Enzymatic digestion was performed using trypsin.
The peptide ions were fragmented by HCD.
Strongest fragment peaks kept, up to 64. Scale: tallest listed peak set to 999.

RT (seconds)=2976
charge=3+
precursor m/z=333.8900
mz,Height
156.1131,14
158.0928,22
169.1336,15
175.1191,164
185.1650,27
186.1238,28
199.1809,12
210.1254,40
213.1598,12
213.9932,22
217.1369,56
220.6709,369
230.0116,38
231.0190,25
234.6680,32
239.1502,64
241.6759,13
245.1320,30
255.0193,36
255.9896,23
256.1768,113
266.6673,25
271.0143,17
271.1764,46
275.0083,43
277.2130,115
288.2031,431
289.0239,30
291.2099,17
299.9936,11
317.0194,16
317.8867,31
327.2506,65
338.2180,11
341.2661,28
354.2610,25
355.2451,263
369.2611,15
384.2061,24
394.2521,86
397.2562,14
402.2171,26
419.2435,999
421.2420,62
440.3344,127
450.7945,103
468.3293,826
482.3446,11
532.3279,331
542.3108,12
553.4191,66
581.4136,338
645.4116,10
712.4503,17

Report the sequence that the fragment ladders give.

Precursor record: m/z 333.8900 | charge 3+ | neutral mass 998.648 Da.

y series | from C-terminus | start H2O + H+ (19.018):
y1 175.1191: +156.1013 = R
y2 288.2031: +113.0840 = L/I
y3 419.2435: +131.0404 = M
y4 532.3279: +113.0844 = L/I
y5 645.4116: +113.0837 = L/I
From the final y ion to the full peptide (MH+): 354.24 = residues not identified by this step

b ions in order from the N-terminus, measured from a proton (1.007):
b2 256.1768: +255.1695 = possibly R + V
b3 355.2451: +99.0683 = V
b4 468.3293: +113.0842 = L/I
b5 581.4136: +113.0843 = L/I
b6 712.4503: +131.0367 = M
End of the b ladder to MH+ - H2O: 269.19 = possibly L/I + R

These singly charged ions give only part of the sequence: {255.1695}VLLMLR. Read L as L or I.

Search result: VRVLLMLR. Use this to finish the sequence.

255.1695: VR, 255.170 by calculation
The whole peptide comes to 998.642 Da, against 998.648 measured.

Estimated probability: 90%
What each peak is: 175.1191 -> y1, 288.2031 -> y2, 419.2435 -> y3, 210.1254 -> y3++, 532.3279 -> y4, 266.6673 -> y4++, 645.4116 -> y5, 450.7945 -> y7++, 256.1768 -> b2, 355.2451 -> b3, 468.3293 -> b4, 234.6680 -> b4++, 581.4136 -> b5, 291.2099 -> b5++, 712.4503 -> b6, 158.0928 -> y1-NH3, 271.1764 -> y2-NH3, 402.2171 -> y3-NH3, 239.1502 -> b2-NH3, 338.2180 -> b3-NH3, 327.2506 -> a3, 440.3344 -> a4, 553.4191 -> a5, 185.1650 -> int(VL-CO), 213.1598 -> int(VL), 217.1369 -> int(LM-CO), 245.1320 -> int(LM), 369.2611 -> int(RVL), 482.3446 -> int(RVLL)